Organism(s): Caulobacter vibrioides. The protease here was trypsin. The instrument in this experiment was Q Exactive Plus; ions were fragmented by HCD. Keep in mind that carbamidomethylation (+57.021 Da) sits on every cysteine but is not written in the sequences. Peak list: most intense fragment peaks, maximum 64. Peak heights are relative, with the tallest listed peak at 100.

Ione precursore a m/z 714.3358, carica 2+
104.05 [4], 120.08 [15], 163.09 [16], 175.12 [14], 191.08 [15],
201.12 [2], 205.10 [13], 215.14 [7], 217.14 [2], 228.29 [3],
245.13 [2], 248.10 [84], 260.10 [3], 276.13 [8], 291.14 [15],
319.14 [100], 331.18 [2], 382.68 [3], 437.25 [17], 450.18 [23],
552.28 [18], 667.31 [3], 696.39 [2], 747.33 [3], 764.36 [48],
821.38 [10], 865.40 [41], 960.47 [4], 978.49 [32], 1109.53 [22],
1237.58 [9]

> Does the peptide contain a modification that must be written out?
The answer is yes: carbamylation on the N-terminus.

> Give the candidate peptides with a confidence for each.
* [Carbamyl]-FGAMLTPDDYVR (0.90)

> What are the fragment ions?
104.05,imm M
120.08,imm F
163.09,a1
175.12,y1
191.08,b1
215.14,int LT
217.14,int ML-CO
245.13,int ML
248.10,b2
260.10,int GAM
291.14,a3
319.14,b3
382.68,y6++
437.25,y3
450.18,b4
552.28,y4
667.31,y5
747.33,y6-NH3
764.36,y6
865.40,y7
960.47,y8-H2O
978.49,y8
1109.53,y9
1237.58,y11

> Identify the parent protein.
Soluble lytic murein transglycosylase SdpA (sdpA, A0A0H3C7P1), residues 197 to 208.

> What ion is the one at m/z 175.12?
The peak at m/z 175.12 is assigned to y1, which represents the last residue (R), charge 1+.

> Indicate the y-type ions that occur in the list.
y1, y3, y4, y5, y6, y7, y8, y9 and y11.